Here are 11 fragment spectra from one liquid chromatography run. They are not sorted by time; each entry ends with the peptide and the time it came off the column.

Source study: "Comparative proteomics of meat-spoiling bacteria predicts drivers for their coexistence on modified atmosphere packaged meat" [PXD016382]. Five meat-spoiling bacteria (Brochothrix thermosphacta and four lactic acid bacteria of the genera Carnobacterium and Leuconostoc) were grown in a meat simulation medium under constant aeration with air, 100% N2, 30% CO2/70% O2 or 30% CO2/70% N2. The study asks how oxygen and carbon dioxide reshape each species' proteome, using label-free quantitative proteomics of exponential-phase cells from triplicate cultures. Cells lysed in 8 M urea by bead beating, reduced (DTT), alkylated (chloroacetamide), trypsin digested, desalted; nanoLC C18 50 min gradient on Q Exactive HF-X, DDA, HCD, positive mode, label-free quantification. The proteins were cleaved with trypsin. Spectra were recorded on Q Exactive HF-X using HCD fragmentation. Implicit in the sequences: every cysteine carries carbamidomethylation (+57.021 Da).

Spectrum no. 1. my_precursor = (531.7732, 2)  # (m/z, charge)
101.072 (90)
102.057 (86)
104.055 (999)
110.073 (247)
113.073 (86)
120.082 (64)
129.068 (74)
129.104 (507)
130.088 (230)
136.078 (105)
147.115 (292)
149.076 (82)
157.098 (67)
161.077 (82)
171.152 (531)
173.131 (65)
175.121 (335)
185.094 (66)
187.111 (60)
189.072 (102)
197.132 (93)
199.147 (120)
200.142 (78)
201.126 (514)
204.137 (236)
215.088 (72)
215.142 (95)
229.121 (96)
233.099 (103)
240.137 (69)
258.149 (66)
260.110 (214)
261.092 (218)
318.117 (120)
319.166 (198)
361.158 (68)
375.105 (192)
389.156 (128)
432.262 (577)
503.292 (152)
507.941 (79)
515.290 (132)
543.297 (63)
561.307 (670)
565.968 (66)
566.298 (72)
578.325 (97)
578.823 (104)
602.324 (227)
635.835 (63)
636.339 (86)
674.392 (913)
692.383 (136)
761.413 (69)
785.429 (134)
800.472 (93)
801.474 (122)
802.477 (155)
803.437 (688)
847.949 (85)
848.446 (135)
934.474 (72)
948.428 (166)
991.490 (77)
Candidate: AGMELEGTVR - 99%
Ions assigned: 104.055 imm M, 674.392 y6, 803.437 y7, 561.307 y5, 432.262 y4, 201.126 internal-TV, 175.121 y1, 261.092 internal-ME, 260.110 b3, 785.429 y7-H2O, 389.156 b4, 318.117 internal-GME, 233.099 internal-ME-CO, 189.072 internal-GM, 101.072 a2, 102.057 imm E, 161.077 internal-GM-CO, 129.068 b2, 934.474 y8, 240.137 internal-GTV-H2O, 361.158 a4, 258.149 internal-GTV, 173.131 internal-TV-CO, 543.297 y5-H2O
tR = 37.3 min

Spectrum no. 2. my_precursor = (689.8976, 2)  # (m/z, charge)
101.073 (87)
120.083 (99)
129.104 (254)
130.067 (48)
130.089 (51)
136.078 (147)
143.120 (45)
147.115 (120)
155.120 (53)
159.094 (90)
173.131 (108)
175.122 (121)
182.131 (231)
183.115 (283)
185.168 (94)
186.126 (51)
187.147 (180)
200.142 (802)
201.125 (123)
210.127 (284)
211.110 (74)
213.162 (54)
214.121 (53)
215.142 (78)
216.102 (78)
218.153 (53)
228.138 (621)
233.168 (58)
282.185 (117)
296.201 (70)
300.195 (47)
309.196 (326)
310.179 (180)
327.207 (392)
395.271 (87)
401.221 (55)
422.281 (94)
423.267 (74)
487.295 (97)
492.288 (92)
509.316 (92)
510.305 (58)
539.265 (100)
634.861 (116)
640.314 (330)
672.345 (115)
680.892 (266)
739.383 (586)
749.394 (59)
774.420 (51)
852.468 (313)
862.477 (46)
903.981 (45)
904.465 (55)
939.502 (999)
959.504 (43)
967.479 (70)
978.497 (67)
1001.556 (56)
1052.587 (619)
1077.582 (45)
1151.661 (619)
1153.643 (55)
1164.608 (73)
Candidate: QVVISIVTYNSR - 99%
Ions assigned: 939.502 y8, 200.142 a2, 228.138 b2, 1052.587 y9, 1151.661 y10, 739.383 y6, 327.207 b3, 640.314 y5, 309.196 b3-H2O, 852.468 y7, 210.127 b2-H2O, 183.115 internal-IS-H2O, 680.892 precursor-H2O²⁺, 310.179 b3-NH3, 136.078 imm Y, 201.125 internal-IS, 175.122 y1, 282.185 internal-VIS-H2O, 173.131 internal-IS-CO, 539.265 y4, 422.281 b4-H2O, 185.168 internal-VI-CO, 509.316 b5-H2O, 101.073 a1, 423.267 b4-NH3, 211.110 b2-NH3, 213.162 internal-VI, 300.195 internal-VIS
tR = 49.3 min

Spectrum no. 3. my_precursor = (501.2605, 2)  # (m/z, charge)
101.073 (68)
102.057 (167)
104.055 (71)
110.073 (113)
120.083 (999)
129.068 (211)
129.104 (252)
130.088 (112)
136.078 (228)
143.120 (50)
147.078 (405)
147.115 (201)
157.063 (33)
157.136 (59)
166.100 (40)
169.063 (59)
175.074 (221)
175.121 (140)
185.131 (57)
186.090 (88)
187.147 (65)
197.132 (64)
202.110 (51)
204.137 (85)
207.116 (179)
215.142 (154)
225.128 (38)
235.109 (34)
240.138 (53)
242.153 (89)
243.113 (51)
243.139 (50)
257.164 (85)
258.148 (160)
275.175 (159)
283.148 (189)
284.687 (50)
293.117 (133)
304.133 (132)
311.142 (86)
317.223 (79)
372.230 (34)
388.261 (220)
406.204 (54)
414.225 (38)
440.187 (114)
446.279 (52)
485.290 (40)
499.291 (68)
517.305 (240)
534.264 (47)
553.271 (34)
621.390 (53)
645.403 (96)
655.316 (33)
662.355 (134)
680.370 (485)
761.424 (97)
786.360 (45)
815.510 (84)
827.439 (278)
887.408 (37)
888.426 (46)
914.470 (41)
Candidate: SSFYELQK - 90%
Ions assigned: 120.083 imm F, 680.370 y5, 147.078 a2, 827.439 y6, 129.104 y1-H2O, 517.305 y4, 136.078 imm Y, 175.074 b2, 388.261 y3, 147.115 y1, 283.148 internal-FY-CO, 207.116 internal-SF-CO, 102.057 imm E, 258.148 y2-NH3, 275.175 y2, 215.142 internal-EL-CO, 662.355 y5-H2O, 293.117 internal-YE, 304.133 b3-H2O, 440.187 internal-FYE, 130.088 y1-NH3, 242.153 internal-LQ, 311.142 internal-FY, 257.164 y2-H2O, 499.291 y4-H2O, 101.073 imm Q, 406.204 internal-YEL, 243.139 internal-EL, 534.264 internal-YELQ, 914.470 y7, 225.128 internal-EL-H2O, 414.225 y6²⁺, 235.109 internal-SF, 553.271 internal-FYEL, 157.063 b2-H2O
tR = 38.6 min

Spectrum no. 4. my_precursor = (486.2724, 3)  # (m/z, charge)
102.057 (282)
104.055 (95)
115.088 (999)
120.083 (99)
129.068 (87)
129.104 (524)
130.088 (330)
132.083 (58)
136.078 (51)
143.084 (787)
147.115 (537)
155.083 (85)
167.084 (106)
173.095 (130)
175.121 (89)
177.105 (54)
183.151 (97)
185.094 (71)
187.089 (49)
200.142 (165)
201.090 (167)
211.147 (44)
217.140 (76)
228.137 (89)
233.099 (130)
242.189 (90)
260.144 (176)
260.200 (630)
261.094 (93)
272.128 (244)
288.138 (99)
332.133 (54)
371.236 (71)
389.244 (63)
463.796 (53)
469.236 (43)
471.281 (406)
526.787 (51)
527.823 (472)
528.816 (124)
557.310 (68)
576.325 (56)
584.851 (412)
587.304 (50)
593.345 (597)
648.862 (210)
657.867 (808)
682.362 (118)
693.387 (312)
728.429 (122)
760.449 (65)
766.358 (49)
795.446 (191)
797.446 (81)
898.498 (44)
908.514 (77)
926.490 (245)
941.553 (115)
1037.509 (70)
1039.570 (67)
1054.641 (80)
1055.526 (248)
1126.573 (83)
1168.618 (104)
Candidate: AAEMLGRPLEELK - 99%
Ions assigned: 115.088 a2, 657.867 y11²⁺, 143.084 b2, 260.200 y2, 593.345 y10²⁺, 147.115 y1, 129.104 y1-H2O, 527.823 y9²⁺, 471.281 y8²⁺, 130.088 y1-NH3, 693.387 y12²⁺, 102.057 imm E, 272.128 b3, 648.862 y11-H2O²⁺, 201.090 internal-AE, 173.095 internal-AE-CO, 233.099 internal-EM-CO, 728.429 y6, 941.553 y8, 183.151 internal-PL-CO, 104.055 imm M, 261.094 internal-EM, 242.189 y2-H2O, 1054.641 y9, 371.236 y3-H2O, 389.244 y3, 332.133 internal-AEM, 211.147 internal-PL, 469.236 internal-PLEE
tR = 43.4 min

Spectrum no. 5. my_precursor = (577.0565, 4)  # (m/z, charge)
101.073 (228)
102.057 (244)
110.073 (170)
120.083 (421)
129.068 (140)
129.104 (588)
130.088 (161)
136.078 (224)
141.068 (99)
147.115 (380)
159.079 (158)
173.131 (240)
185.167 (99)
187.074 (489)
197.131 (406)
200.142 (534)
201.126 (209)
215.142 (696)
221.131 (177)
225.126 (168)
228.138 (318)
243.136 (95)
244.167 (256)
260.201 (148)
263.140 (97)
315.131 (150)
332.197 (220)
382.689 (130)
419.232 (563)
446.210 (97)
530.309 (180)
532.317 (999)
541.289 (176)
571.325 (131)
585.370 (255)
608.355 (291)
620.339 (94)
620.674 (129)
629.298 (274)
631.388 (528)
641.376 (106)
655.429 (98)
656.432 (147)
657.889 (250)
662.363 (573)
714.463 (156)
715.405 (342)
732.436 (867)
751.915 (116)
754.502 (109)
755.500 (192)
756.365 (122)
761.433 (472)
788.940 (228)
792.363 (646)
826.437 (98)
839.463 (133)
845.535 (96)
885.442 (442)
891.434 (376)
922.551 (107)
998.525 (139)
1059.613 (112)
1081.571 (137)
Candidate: EIGEQATFDVGVHSLHPDLIK - 90%
Ions assigned: 215.142 a2, 129.104 y1-H2O, 120.083 imm F, 147.115 y1, 715.405 y13²⁺, 608.355 y11²⁺, 585.370 y5, 657.889 y12²⁺, 102.057 a1, 101.073 imm Q, 788.940 y14²⁺, 530.309 y9²⁺, 110.073 imm H, 225.126 b2-H2O, 130.088 y1-NH3, 260.201 y2, 839.463 y15²⁺, 571.325 y10-NH3²⁺, 1059.613 y9, 922.551 y8, 243.136 b2
tR = 49.9 min

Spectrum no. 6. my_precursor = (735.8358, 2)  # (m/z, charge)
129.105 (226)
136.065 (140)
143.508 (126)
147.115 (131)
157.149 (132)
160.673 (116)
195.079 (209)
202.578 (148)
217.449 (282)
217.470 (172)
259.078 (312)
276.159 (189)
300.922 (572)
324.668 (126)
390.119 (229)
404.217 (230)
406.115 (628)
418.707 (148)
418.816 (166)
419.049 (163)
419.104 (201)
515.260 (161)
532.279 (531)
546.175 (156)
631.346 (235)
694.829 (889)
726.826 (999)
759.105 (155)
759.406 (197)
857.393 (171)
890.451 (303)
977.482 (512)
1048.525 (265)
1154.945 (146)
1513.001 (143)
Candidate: QM(+15.99)M(+15.99)ASMQVQQEK - 99%
Ions assigned: 726.826 precursor-H2O²⁺, 406.115 b3-NH3, 532.279 y4, 977.482 y8, 259.078 b2-NH3, 890.451 y7, 1048.525 y9, 631.346 y5, 404.217 y3, 129.105 y1-H2O, 759.406 y6, 276.159 y2, 515.260 y4-NH3, 147.115 y1
tR = 26.8 min

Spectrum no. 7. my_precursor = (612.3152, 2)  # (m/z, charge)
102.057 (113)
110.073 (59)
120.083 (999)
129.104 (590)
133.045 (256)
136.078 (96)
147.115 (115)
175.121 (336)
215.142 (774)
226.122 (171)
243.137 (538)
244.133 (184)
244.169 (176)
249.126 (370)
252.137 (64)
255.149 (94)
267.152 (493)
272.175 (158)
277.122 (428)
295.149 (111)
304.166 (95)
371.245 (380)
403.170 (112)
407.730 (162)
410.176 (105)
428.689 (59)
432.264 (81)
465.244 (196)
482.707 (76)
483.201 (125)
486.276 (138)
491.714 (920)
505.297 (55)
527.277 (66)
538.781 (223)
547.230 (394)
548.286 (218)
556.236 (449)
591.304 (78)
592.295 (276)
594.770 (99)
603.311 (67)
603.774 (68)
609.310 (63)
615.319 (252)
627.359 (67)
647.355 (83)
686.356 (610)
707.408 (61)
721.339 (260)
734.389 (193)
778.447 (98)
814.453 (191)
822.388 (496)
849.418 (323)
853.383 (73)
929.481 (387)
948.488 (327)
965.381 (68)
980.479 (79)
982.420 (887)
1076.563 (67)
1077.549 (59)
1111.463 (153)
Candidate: FFDKAEDVPR - 99%
Ions assigned: 120.083 imm F, 686.356 y6, 267.152 a2, 929.481 y8, 371.245 y3, 175.121 y1, 615.319 y5, 538.781 y9²⁺, 465.244 y8²⁺, 814.453 y7, 407.730 y7²⁺, 272.175 y2, 486.276 y4, 102.057 imm E, 295.149 b2, 410.176 b3, 255.149 y2-NH3, 591.304 b5-H2O, 853.383 b7, 603.311 precursor-H2O²⁺, 609.310 b5
tR = 35.8 min

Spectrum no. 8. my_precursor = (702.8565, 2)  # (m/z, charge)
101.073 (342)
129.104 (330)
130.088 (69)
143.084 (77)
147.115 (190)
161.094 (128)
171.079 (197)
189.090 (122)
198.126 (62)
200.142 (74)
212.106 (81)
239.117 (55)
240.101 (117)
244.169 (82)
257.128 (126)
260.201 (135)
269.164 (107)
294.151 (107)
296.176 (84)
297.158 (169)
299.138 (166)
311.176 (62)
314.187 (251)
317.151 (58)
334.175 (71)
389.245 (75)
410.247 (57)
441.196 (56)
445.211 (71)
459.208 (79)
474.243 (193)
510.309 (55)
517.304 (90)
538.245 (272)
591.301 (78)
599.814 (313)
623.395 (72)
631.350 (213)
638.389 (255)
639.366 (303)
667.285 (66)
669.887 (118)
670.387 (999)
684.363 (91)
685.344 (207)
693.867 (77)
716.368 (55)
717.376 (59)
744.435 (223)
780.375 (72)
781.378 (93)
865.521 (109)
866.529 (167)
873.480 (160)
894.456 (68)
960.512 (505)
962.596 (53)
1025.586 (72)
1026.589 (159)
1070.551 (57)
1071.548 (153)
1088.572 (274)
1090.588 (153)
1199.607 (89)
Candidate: STQQSELNQELK - 90%
Ions assigned: 960.512 y8, 101.073 imm Q, 129.104 y1-H2O, 599.814 y10-H2O²⁺, 1088.572 y9, 744.435 y6, 631.350 y5, 171.079 b2-H2O, 147.115 y1, 299.138 b3-H2O, 873.480 y7, 1071.548 y9-NH3, 260.201 y2, 161.094 a2, 189.090 b2, 517.304 y4, 1199.607 y10-NH3, 389.245 y3, 445.211 b4, 130.088 y1-NH3, 317.151 b3
Likely interfering peptide: KANPVILEPM(+15.99)M(+15.99)K [z=2] - 200.142 b2, 294.151 y2, 314.187 b3, 510.309 b5, 538.245 y4, 623.395 b6, 667.285 y5, 780.375 y6, 865.521 b8
tR = 33.8 min

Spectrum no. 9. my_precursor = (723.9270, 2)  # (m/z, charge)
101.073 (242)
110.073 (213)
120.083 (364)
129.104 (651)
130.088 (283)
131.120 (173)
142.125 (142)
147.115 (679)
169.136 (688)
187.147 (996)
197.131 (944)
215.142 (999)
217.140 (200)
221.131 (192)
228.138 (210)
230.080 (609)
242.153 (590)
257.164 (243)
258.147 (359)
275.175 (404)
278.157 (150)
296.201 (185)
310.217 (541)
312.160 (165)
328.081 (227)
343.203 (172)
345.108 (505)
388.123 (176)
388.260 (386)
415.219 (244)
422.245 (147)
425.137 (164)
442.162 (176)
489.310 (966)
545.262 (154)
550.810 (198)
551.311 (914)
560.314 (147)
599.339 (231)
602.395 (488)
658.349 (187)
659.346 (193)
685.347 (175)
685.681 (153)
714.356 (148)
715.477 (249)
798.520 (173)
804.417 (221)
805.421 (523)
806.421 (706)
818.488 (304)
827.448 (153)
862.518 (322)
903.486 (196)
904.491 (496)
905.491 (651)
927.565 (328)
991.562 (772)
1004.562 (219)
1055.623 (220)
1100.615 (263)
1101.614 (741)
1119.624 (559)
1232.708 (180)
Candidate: LTIQEM(+15.99)ILTLQK - 99%
Ions assigned: 215.142 b2, 187.147 a2, 489.310 y4, 197.131 b2-H2O, 551.311 y9-H2O²⁺, 991.562 y8, 1101.614 y9-H2O, 147.115 y1, 129.104 y1-H2O, 242.153 internal-IQ, 1119.624 y9, 310.217 b3-H2O, 602.395 y5, 275.175 y2, 388.260 y3, 258.147 y2-NH3, 927.565 y8-CH4SO, 862.518 y7, 130.088 y1-NH3, 715.477 y6, 257.164 y2-H2O, 101.073 imm Q, 1055.623 y9-CH4SO, 1232.708 y10, 798.520 y7-CH4SO, 343.203 internal-TIQ, 827.448 b7-H2O, 714.356 b6-H2O, 560.314 y9²⁺
Likely interfering peptide: DNDPVVFLEHMK [z=2] - 230.080 b2, 278.157 y2, 345.108 b3, 415.219 y3, 442.162 b4, 804.417 y6, 903.486 y7
tR = 53.8 min

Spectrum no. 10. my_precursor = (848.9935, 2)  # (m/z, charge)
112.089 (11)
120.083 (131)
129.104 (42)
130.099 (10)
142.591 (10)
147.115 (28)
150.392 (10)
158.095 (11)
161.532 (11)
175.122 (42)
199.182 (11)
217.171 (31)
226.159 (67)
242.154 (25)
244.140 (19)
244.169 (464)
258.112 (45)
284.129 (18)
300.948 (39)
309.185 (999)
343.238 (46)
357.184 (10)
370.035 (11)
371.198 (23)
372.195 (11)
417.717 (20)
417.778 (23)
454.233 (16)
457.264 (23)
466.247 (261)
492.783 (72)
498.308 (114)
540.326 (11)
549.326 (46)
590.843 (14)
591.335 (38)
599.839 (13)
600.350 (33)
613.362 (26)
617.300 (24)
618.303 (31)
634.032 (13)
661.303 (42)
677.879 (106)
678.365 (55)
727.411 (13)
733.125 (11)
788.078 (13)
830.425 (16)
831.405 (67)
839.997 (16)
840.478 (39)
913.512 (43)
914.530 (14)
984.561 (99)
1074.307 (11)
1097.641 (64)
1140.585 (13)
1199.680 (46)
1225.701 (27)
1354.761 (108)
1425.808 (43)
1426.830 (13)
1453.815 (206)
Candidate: RIIDSTGGLALQEVPK - 99%
Ions assigned: 244.169 y2, 1453.815 b14, 498.308 b4, 1354.761 b13, 677.879 b13²⁺, 984.561 b10, 492.783 b10²⁺, 226.159 y2-H2O, 1097.641 b11, 549.326 b11²⁺, 343.238 y3, 1199.680 y12, 913.512 b9, 129.104 y1-H2O, 840.478 precursor-NH3²⁺, 591.335 y12-H2O²⁺, 600.350 y5, 147.115 y1, 1225.701 b12, 613.362 b12²⁺, 242.154 internal-GLA, 457.264 b9²⁺, 371.198 internal-LQE, 454.233 internal-QEVP, 839.997 precursor-H2O²⁺, 727.411 b14²⁺, 540.326 b11-H2O²⁺, 112.089 imm R-NH3, 357.184 internal-QEV
tR = 44.4 min

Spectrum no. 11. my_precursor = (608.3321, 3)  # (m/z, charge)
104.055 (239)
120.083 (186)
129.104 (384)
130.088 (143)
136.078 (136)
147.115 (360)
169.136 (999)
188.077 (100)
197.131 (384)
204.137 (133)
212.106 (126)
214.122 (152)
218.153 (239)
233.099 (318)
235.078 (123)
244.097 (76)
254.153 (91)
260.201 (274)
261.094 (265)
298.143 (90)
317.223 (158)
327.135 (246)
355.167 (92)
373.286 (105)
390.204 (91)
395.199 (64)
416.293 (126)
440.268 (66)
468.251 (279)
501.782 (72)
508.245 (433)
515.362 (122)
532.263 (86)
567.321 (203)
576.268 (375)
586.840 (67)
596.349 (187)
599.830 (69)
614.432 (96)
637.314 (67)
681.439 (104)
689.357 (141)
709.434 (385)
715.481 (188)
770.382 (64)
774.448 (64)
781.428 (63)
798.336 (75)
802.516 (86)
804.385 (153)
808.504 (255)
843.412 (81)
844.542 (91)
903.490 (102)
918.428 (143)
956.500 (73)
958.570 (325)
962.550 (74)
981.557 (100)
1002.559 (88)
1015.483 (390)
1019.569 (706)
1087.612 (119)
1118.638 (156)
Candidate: KIPEAGIVPNDLGEGDAK - 99%
Ions assigned: 508.245 y10²⁺, 1015.483 y10, 709.434 b7, 129.104 y1-H2O, 576.268 y6, 147.115 y1, 468.251 internal-PEAGI, 808.504 b8, 327.135 internal-PND, 218.153 y2, 567.321 internal-PEAGIV, 596.349 b6, 804.385 y8, 918.428 y9, 130.088 y1-NH3, 689.357 y7, 681.439 a7, 355.167 internal-PEAG, 390.204 y4, 298.143 internal-PEA, 244.097 internal-GEG
tR = 42.1 min